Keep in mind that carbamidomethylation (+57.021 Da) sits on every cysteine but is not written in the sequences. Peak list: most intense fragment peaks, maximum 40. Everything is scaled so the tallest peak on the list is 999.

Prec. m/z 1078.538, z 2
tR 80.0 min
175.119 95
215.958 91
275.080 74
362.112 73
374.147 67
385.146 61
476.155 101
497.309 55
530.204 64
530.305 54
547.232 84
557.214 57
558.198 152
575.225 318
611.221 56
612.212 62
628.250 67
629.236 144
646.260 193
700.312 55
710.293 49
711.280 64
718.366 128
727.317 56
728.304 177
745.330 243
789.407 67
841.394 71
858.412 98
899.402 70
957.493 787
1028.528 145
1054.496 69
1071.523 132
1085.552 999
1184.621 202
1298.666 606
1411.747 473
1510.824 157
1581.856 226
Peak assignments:
175.119	y1 +R
530.305	y5
718.366	y7 +GM
789.407	y8 +A
957.493	y10 +PA
1028.528	y11 +A
1085.552	y12 +G
1184.621	y13 +V
1298.666	y14 +N
1411.747	y15 +I
1510.824	y16 +V
1581.856	y17 +A
362.112	b3 +SNC
476.155	b4 +N
575.225	b5 +V
646.260	b6 +A
745.330	b7 +V
858.412	b8 +I
1071.523	b10 +NV
557.214	b5-H2O
558.198	b5-NH3
628.250	b6-H2O
629.236	b6-NH3
727.317	b7-H2O
728.304	b7-NH3
841.394	b8-NH3
1054.496	b10-NH3
547.232	a5
275.080	internal NC
374.147	internal CNV
Possible peptides:
- SNCNVAVINVGAPAAGMNAAVR (99%)
PTMs: only the fixed ones | Elemental formula: C88H150N30O29S2 | Cleavages seen: 14 of 21 | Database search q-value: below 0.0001 | Taxon: Mus musculus

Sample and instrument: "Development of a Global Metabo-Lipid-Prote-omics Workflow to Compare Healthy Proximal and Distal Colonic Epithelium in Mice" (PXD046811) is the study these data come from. The biological source of the sample is Mus musculus. Conditions of this sample: genotype: wild type; health: healthy. Proteins were digested with trypsin. Spectra were recorded on Q Exactive HF-X using HCD fragmentation.